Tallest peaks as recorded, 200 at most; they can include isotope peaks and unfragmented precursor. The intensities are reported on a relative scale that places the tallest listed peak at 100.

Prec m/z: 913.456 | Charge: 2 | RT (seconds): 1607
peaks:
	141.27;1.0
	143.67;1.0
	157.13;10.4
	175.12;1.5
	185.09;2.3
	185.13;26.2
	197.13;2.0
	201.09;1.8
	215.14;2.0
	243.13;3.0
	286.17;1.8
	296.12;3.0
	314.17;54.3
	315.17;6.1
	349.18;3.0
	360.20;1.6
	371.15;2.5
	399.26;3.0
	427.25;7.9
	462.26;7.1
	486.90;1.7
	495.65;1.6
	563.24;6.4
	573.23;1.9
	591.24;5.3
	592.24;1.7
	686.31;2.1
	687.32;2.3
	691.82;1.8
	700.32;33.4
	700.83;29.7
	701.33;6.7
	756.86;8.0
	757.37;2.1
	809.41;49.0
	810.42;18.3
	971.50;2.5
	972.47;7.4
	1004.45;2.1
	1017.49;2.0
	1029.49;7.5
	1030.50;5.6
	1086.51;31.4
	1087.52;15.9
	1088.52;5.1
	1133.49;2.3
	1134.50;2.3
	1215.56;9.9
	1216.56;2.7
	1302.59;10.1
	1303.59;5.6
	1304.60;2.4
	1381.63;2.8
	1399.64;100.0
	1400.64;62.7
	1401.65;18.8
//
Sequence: LAELPSEGGYPSYLSSR
Estimated confidence: confident, 99%
PTMs: none; Formula: C81H124N20O28; Theoretical neutral mass: 1824.8894 Da; Explained intensity: 94%; Bond coverage: 12 of 16; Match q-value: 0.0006; Protein match: H(+)-transporting two-sector ATPase (SS50377_11106, V6LVP9); Position in protein: 401-417; Taxon: Spironucleus salmonicida; Observed mass: 1824.897 Da
Ion assignments:
157.13  a2
175.12  y1
185.09  internal PS
185.13  b2
201.09  internal AE
215.14  internal EL-CO
243.13  internal EL
286.17  a3
314.17  b3
315.17  b3 iso1
349.18  y3
371.15  internal PSEG
399.26  a4
427.25  b4
462.26  y4
591.24  internal PSEGGY
592.24  internal PSEGGY iso1
691.82  y13-NH3^2
700.32  y13^2
700.83  y13^2 iso1
701.33  y13^2 iso2
756.86  y14^2
757.37  y14^2 iso1
809.41  y7
810.42  y7 iso1
972.47  y8
1017.49  b10
1029.49  y9
1030.50  y9 iso1
1086.51  y10
1087.52  y10 iso1
1088.52  y10 iso2
1215.56  y11
1216.56  y11 iso1
1302.59  y12
1303.59  y12 iso1
1381.63  y13-H2O
1399.64  y13
1400.64  y13 iso1
1401.65  y13 iso2
Another precursor seems to contribute: VIGM[Oxidation]YIEGFNPNDGQR/2 at m/z 913.43, with y3 360.20, y6 686.31, y9 1004.45, y10 1133.49

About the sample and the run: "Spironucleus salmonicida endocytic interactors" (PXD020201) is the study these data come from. Sample species: Spironucleus salmonicida. Experimental condition: extract: native anti-HA co-immunoprecipitation eluate. Digestion protease: trypsin. Tandem mass spectra were obtained on Orbitrap Fusion Lumos.